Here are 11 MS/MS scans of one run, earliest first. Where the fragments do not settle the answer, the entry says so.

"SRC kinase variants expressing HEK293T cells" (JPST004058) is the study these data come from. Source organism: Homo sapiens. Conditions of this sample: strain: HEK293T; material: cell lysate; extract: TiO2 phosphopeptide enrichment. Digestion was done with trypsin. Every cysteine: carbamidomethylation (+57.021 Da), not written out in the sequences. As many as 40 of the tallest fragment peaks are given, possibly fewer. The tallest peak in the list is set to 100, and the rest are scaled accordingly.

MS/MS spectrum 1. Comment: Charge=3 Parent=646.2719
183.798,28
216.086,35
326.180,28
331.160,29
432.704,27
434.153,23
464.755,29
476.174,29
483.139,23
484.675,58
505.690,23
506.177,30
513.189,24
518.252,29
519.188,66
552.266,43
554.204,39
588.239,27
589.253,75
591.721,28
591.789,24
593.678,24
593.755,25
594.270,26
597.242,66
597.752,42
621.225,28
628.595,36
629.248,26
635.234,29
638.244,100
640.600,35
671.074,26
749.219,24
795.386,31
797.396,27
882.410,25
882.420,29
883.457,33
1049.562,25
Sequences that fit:
1. PSSHSQY(ph)TSSGSVSSSGSK 70%
2. something unlisted 30%
Assignments: b9-H2O²⁺ = 519.188, b8²⁺ = 484.675, y6 = 552.266, parent-NH3³⁺ = 640.600, y9 = 795.386, internal SGSV = 331.160, y10 = 882.420, b8-NH3²⁺ = 476.174, b12-NH3²⁺ = 635.234, y10-H2O²⁺ = 432.704, b7²⁺ = 434.153

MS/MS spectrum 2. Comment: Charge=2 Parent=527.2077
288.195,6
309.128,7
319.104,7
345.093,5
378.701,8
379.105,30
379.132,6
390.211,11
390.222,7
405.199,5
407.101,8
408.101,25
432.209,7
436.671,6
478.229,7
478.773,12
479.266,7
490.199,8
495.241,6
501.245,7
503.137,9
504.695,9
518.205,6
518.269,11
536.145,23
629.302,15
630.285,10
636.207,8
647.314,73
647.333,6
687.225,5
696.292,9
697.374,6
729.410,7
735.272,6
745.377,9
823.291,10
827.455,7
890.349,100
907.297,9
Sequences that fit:
1. YY(ph)EQWGK 85%
2. Y(ph)YEQWGK 15%
Positional isomers that this scan does not fully resolve.
Bonds covered: 5 of 6 | Taxon: Homo sapiens
Assignments (best match): y6 = 890.349, y5 = 647.314, a2 = 379.105, b3 = 536.145, y5-H2O = 629.302, y3 = 390.211, y4 = 518.269, y5-NH3 = 630.285, b6 = 907.297, b2 = 407.101, y4-NH3 = 501.245, y6-H2O²⁺ = 436.671, parent-H2O²⁺ = 518.205

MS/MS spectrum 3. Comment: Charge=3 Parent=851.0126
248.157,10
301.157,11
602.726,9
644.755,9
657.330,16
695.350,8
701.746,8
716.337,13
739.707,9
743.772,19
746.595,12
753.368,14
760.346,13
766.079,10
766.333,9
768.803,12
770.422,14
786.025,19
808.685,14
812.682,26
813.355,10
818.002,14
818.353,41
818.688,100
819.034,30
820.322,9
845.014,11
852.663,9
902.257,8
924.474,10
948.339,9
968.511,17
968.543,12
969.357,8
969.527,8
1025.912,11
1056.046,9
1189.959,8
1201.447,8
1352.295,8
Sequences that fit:
1. SS(ph)PVNNHHS(ph)PGQT(ph)PTLGQPEAR 35%
2. S(ph)SPVNNHHS(ph)PGQT(ph)PTLGQPEAR 15%
3. S(ph)S(ph)PVNNHHSPGQT(ph)PTLGQPEAR 10%
4. something unlisted 40%
Positional isomers that this scan does not fully resolve.
Assignments (best match): parent-H3PO4³⁺ M+1 = 818.688, parent-H3PO4³⁺ = 818.353, y9 = 968.511, y6 = 657.330, y7 = 770.422, y13²⁺ = 716.337, parent-H2O³⁺ = 845.014, y20³⁺ = 766.333, b12²⁺ = 701.746

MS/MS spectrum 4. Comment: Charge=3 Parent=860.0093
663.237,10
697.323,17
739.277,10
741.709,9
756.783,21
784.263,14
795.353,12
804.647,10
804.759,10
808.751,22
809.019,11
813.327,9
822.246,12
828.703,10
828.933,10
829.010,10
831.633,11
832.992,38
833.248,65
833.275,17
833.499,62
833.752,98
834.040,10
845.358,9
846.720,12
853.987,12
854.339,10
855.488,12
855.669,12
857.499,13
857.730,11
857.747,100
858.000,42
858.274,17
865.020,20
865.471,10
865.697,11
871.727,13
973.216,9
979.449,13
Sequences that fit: unknown

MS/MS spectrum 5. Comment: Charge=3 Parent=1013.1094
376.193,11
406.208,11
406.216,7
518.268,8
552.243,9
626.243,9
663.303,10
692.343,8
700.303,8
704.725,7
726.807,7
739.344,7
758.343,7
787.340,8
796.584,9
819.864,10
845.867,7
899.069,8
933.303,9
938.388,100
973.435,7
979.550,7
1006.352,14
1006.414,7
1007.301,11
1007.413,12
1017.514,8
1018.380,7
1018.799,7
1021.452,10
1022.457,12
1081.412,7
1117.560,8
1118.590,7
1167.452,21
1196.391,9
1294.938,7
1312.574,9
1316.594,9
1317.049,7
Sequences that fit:
1. TTPDHAPLS(ph)PQSSVASSGSEQTEEQGSSR 35%
2. something unlisted 65%
Assignments: parent-NH3³⁺ = 1007.413, y9 M+1 = 1022.457, y4 = 406.208, y6 = 663.303, y16²⁺ = 819.864, y9 = 1021.452, b12 = 1312.574, b5 = 552.243, b13²⁺ = 700.303

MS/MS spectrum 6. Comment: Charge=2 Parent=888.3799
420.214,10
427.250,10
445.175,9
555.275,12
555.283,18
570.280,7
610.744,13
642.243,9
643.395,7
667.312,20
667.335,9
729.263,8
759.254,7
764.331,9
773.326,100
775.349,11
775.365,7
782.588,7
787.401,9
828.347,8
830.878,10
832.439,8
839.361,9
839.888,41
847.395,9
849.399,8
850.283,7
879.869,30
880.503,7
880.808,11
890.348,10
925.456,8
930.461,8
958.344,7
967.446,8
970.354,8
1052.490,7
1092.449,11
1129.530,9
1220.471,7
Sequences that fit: no reliable match

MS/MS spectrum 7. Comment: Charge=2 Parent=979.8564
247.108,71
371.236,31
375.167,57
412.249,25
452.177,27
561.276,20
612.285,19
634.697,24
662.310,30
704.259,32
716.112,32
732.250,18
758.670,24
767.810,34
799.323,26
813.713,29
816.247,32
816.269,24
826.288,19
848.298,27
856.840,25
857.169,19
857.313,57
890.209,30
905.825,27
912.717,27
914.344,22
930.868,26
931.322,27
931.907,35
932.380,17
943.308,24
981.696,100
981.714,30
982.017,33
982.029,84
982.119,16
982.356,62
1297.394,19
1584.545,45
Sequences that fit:
1. YGGDSDHPS(ph)DGETSVQPM 75%
2. something unlisted 25%
Assignments: y2 = 247.108, y3 = 375.167, b15 = 1584.545, a7 = 704.259, y6 = 662.310, b16-NH3²⁺ = 848.298, parent-H3PO4²⁺ = 930.868, y5 = 561.276, b12 = 1297.394, b7 = 732.250

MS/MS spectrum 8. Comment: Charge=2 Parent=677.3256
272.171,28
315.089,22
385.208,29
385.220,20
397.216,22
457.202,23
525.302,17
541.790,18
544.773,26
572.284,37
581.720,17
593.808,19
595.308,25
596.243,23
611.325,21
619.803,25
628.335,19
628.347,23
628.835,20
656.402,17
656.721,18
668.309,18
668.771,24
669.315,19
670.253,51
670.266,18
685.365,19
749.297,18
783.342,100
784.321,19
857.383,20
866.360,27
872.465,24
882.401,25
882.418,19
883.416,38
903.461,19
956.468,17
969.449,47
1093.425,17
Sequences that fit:
1. VGEVSVLSSGS(ph)PR 75%
2. VGEVSVLSS(ph)GSPR 10%
3. something unlisted 15%
Positional isomers that this scan does not fully resolve.
Taxon: Homo sapiens
Assignments (best match): y7 = 783.342, y6 = 670.253, y9 = 969.449, y6-H3PO4 = 572.284, b4 = 385.208, y2 = 272.171, y8 = 882.401, parent-H3PO4²⁺ M+1 = 628.835, parent-H3PO4²⁺ = 628.335, y7-H3PO4 = 685.365, parent-H2O²⁺ = 668.309

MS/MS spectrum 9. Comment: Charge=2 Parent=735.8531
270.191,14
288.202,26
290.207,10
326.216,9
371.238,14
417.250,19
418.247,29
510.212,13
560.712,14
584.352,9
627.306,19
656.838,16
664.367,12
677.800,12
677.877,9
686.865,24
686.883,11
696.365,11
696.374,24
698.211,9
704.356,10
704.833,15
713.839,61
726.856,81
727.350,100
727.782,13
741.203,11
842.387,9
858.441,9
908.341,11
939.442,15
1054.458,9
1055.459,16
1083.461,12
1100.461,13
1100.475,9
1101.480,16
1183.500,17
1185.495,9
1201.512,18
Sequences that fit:
1. RLTPY(ph)EVDELR 98%
Bonds covered: 5 of 10 | Taxon: Homo sapiens
Assignments: parent-H2O²⁺ = 726.856, y2 = 288.202, parent-H3PO4²⁺ = 686.865, y3 = 417.250, y9 = 1201.512, b9 = 1183.500, b7 = 939.442, b3 = 371.238, b2 = 270.191, y8 = 1100.461, b8 = 1054.458

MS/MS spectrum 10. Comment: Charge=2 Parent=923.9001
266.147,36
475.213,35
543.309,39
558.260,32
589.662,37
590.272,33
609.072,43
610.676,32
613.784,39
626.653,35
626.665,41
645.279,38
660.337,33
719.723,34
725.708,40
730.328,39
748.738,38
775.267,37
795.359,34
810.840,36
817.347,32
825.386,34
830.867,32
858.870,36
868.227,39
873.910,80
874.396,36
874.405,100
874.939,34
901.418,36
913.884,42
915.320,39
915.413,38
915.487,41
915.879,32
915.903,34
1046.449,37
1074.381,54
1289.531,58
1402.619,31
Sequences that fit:
1. NGSGELSY(ph)GEVMGPLEK 60%
2. something unlisted 40%
Assignments: y11 = 1289.531, b10 = 1074.381, y5 = 543.309, b7 = 645.279, b6 = 558.260, y12 = 1402.619

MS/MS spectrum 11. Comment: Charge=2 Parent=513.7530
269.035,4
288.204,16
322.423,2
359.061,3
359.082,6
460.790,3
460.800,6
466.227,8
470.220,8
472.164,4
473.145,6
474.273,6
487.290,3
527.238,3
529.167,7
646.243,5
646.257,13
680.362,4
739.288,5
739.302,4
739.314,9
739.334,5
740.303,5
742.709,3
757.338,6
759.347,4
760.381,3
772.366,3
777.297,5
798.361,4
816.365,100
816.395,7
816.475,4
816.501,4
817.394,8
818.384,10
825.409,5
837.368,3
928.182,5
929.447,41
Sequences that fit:
1. PLGLY(ph)DLR 99%
Bonds covered: 5 of 7 | Taxon: Homo sapiens
Assignments: y6 = 816.365, y7 = 929.447, y2 = 288.204, y4 = 646.257, internal GLY(ph)D = 529.167, y6-H2O = 798.361, b6 = 739.302, y5 = 759.347, internal Y(ph)D = 359.061